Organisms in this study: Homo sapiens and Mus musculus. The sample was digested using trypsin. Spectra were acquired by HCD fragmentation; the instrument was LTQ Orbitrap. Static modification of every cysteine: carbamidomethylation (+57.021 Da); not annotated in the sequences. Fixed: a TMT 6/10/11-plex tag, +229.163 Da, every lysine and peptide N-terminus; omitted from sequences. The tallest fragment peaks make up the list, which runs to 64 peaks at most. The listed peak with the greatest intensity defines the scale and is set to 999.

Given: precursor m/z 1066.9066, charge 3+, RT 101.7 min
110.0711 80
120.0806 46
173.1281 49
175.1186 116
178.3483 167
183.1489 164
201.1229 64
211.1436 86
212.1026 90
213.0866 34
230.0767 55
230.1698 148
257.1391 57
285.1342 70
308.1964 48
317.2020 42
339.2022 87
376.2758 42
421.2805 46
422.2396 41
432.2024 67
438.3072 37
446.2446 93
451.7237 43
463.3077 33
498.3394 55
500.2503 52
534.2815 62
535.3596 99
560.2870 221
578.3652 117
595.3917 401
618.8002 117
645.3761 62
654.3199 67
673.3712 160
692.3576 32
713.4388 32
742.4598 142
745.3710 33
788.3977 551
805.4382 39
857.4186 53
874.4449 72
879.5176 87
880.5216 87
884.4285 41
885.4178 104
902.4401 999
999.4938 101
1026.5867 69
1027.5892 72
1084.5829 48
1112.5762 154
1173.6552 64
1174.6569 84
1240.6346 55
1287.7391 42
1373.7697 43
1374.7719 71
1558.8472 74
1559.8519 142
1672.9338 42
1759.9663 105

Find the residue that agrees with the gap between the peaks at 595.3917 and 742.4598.
The gap is 147.0681, which matches phenylalanine (F), residue mass 147.0684.

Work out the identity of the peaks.
175.12 [y1]; 498.34 [y4]; 595.39 [y5]; 742.46 [y6]; 879.52 [y7]; 1026.59 [y8]; 1173.66 [y9]; 1373.77 [y11]; 1558.85 [y13]; 317.20 [b1]; 446.24 [b2]; 560.29 [b3]; 673.37 [b4]; 788.40 [b5]; 902.44 [b6]; 999.49 [b7]; 1112.58 [b8]; 1240.63 [b9]; 578.37 [y5-NH3]; 884.43 [b6-H2O]; 885.42 [b6-NH3]; 645.38 [a4]; 874.44 [a6]; 1084.58 [a8]; 173.13 [internal-TV-CO]; 183.15 [internal-PI-CO]; 201.12 [internal-TV]; 211.14 [internal-PI]; 212.10 [internal-NP]; 230.08 [internal-DN]; 257.14 [internal-FH-CO]; 285.13 [internal-FH]; 308.20 [internal-PPL]; 339.20 [internal-PIQ]; 421.28 [internal-PPLL]; 432.20 [internal-FFH]; 110.07 [Imm-H]; 120.08 [Imm-F]; 230.17 [tag ion]; 880.52 [y7 isotope]; 1027.59 [y8 isotope]; 1174.66 [y9 isotope]; 1374.77 [y11 isotope]

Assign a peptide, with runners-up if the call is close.
SENLDNPIQTVSLGQSLFFHFPPLLR [firm, 99%]

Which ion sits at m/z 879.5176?
The peak at m/z 879.5176 is the ion y7, which here means the last 7 residues (HFPPLLR), charge 1+.

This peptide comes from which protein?
BOS complex subunit NOMO1 (NOMO1, Q15155, Homo sapiens), residues 1080 to 1105 (not unique: other genes encoding it, 2).